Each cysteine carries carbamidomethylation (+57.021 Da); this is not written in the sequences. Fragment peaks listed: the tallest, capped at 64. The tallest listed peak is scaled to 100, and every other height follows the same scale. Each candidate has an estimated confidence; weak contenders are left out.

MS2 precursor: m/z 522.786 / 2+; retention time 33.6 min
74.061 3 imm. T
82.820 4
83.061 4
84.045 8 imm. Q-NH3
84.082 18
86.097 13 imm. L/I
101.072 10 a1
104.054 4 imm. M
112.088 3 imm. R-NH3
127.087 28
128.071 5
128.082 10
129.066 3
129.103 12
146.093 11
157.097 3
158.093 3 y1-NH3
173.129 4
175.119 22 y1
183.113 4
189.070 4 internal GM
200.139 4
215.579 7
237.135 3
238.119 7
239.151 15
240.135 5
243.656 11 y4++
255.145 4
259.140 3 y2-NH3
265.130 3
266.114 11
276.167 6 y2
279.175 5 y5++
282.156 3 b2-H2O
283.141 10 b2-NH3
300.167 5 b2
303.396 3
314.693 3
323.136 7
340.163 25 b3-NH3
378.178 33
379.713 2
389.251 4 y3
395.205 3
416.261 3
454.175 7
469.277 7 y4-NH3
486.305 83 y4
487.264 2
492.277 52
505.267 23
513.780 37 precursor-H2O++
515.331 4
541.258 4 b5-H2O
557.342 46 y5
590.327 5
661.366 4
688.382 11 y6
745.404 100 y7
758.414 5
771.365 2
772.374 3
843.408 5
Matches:
- QK[+43.0058]GMAPLTR - 90%
PTMs: carbamylation on K2
Chemical formula: C43H77N15O13S
Calculated monoisotopic mass: 1043.5546 Da
Share of listed intensity explained: 57%
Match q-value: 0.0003
Protein match: Large ribosomal subunit protein eL21 (rpl21e, Q6M125)
Position in protein: 21-29

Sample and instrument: The specimen is from Methanococcus maripaludis. Sample conditions: strain: JJ (DSM 2067); genome: CP026606; material: cells; medium: McSe medium. The enzyme used for digestion was trypsin. Instrument: Q Exactive (fragmentation by HCD).